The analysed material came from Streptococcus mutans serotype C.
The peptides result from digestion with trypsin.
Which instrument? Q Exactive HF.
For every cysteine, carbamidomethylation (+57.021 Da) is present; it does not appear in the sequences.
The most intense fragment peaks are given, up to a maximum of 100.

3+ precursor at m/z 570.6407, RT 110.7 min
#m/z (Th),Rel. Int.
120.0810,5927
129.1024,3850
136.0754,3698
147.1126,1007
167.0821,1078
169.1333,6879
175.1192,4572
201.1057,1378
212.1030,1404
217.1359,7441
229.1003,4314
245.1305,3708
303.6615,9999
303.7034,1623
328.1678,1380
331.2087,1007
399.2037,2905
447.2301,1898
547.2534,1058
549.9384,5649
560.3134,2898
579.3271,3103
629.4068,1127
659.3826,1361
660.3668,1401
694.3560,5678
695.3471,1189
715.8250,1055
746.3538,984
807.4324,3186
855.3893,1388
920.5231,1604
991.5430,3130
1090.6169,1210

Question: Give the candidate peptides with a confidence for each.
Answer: IMFPMVALLN[+0.9840]EFRK
Estimated probability: 98%

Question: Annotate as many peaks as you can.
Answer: imm(F) (120.0810); y1-H2O+ (129.1024); y1+ (147.1126); a2+ (217.1359); b2+ (245.1305); internal-PMV (328.1678); internal-PMVA (399.2037); y4+ (579.3271); y5+ (694.3560); y6+ (807.4324); y7+ (920.5231); y8+ (991.5430); y9+ (1090.6169)